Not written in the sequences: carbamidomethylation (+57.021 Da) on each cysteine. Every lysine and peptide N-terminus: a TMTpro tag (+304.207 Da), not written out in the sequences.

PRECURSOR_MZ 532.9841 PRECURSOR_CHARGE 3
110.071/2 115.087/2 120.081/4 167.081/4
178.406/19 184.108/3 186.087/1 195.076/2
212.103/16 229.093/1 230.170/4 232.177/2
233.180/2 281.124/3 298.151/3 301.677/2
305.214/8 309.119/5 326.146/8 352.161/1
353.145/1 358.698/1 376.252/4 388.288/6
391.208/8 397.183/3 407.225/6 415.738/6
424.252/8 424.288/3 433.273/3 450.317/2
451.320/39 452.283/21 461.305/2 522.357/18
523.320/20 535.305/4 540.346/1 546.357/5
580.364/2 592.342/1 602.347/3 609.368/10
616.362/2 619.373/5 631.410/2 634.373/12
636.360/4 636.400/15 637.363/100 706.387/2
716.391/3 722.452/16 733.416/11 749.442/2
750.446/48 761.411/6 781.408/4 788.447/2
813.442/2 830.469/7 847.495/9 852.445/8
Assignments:
ion	m/z
y1 +K	451.320
y2 +A	522.357
y3 +N	636.400
y5++ +PN	424.252
b1 +F	452.283
b2 +A	523.320
b3 +N	637.363
b4 +L	750.446
b5 +P	847.495
y3-NH3	619.373
y5-NH3++	415.738
b4-NH3	733.416
b5-NH3	830.469
a1	424.288
a3	609.368
a4	722.452
internal PN-CO	184.108
internal AN	186.087
internal PN	212.103
internal NN	229.093
internal PNN	326.146
internal PNNA	397.183
imm. F	120.081
whole tag	305.214
Interpretation: FANLPNNAK, probability 99%
Modifications: only the fixed ones
Calculated mass: 1595.9281 Da
Share of listed intensity explained: 72%
Bonds covered: 8 of 8
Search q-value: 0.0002
Protein: Tether containing UBX domain for GLUT4 (ASPSCR1, Q9BZE9)
Precursor neutral mass: 1595.930 Da
Residues the ladder does not order: none

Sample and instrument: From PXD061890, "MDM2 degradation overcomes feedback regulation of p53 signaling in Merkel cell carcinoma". The sample analysed here came from Homo sapiens. Proteins were digested with trypsin. Spectra were recorded on Orbitrap Fusion Lumos using HCD fragmentation.